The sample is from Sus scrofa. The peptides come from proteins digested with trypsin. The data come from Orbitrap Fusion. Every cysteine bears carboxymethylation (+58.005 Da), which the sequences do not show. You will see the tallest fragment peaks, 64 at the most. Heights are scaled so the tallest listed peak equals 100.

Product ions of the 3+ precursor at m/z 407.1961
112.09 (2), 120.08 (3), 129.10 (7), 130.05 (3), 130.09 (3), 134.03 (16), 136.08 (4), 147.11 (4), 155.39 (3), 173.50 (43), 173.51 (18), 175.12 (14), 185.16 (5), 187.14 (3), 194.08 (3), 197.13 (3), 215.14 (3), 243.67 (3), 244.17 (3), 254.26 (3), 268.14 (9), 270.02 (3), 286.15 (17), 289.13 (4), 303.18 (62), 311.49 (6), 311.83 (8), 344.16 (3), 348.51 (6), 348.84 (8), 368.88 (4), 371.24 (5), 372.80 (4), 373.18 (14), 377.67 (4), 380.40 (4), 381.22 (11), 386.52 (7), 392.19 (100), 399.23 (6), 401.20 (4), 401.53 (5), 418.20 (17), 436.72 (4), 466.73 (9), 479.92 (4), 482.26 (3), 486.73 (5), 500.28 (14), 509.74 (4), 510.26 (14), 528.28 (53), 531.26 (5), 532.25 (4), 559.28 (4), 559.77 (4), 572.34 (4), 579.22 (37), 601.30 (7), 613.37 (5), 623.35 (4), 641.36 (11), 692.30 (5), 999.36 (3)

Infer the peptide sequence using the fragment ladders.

Precursor (3+) at m/z 407.1961: neutral mass 1218.566 Da.

Take water plus a proton (19.018) as the start and read the y series from the C-terminus:
y1 175.12: +156.10 = R
y2 303.18: +128.06 = Q
y3 418.20: +115.02 = D
y4 579.22: +161.02 = C(+58.01)
y5 692.30: +113.08 = L/I
Going from the last y ion to the whole peptide (MH+): 527.27 = a stretch that the mass alone does not identify

In the b series, reading runs from the N-terminus and begins at a proton (1.007):
b2 286.15: +285.14 = a gap that fits E + R, or V + W (order open)
b3 399.23: +113.08 = L/I
b4 528.28: +129.05 = E
b5 641.36: +113.08 = L/I

Partial sequence: <gap 285.14>LELCDQR. Read L as L or I.

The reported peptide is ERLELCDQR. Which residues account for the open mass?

The gap of 285.14 is ER, calculated 285.144.
The peptide's calculated mass is 1218.566 Da.

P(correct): 99%
Labelled peaks: 175.12 [y1], 303.18 [y2], 418.20 [y3], 579.22 [y4], 692.30 [y5], 286.15 [b2], 399.23 [b3], 528.28 [b4], 641.36 [b5], 268.14 [b2-H2O], 381.22 [b3-H2O], 510.26 [b4-H2O], 623.35 [b5-H2O], 371.24 [a3], 500.28 [a4], 613.37 [a5], 401.20 [precursor-H2O^3], 112.09 [R-NH3 immonium], 401.53 [precursor-H2O^3 M+1]